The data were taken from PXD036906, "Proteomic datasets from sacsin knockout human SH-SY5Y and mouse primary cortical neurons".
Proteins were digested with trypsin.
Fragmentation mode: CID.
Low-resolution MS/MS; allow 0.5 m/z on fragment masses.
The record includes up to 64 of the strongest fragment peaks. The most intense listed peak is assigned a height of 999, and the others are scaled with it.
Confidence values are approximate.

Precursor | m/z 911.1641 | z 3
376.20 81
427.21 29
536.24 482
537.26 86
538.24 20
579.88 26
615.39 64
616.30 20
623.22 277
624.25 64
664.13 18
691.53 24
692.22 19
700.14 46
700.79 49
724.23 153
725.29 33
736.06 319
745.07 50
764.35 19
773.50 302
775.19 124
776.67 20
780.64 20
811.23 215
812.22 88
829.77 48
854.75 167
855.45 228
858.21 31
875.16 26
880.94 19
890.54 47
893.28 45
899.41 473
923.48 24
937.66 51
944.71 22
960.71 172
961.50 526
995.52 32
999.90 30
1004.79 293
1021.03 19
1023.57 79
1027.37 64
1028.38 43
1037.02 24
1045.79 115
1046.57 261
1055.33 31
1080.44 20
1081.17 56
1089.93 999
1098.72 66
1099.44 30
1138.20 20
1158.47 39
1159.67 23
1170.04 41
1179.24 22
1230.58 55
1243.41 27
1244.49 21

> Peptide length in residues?
The peptide is 22 residues long.

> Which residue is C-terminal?
K (lysine).

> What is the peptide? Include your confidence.
(tmt)-LVSSVQAIMASTAGYIVSTSC(cam)K(tmt) (99%)

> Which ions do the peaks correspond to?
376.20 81 y1
427.21 29 unassigned
536.24 482 y2
537.26 86 y2 M+1
538.24 20 unassigned
579.88 26 unassigned
615.39 64 unassigned
616.30 20 unassigned
623.22 277 y3
624.25 64 y3 M+1
664.13 18 unassigned
691.53 24 unassigned
692.22 19 unassigned
700.14 46 unassigned
700.79 49 unassigned
724.23 153 y4
725.29 33 y4 M+1
736.06 319 b13-H2O++
745.07 50 unassigned
764.35 19 unassigned
773.50 302 b14++
775.19 124 unassigned
776.67 20 unassigned
780.64 20 unassigned
811.23 215 y5
812.22 88 y5 M+1
829.77 48 unassigned
854.75 167 unassigned
855.45 228 b15++
858.21 31 unassigned
875.16 26 unassigned
880.94 19 unassigned
890.54 47 unassigned
893.28 45 unassigned
899.41 473 unassigned
923.48 24 unassigned
937.66 51 unassigned
944.71 22 unassigned
960.71 172 unassigned
961.50 526 b17++
995.52 32 unassigned
999.90 30 unassigned
1004.79 293 b18++
1021.03 19 unassigned
1023.57 79 y7
1027.37 64 unassigned
1028.38 43 unassigned
1037.02 24 unassigned
1045.79 115 unassigned
1046.57 261 b19-H2O++ or b19-NH3++
1055.33 31 unassigned
1080.44 20 unassigned
1081.17 56 unassigned
1089.93 999 unassigned
1098.72 66 b20++
1099.44 30 unassigned
1138.20 20 unassigned
1158.47 39 b9
1159.67 23 b9 M+1
1170.04 41 unassigned
1179.24 22 unassigned
1230.58 55 unassigned
1243.41 27 y9
1244.49 21 y9 M+1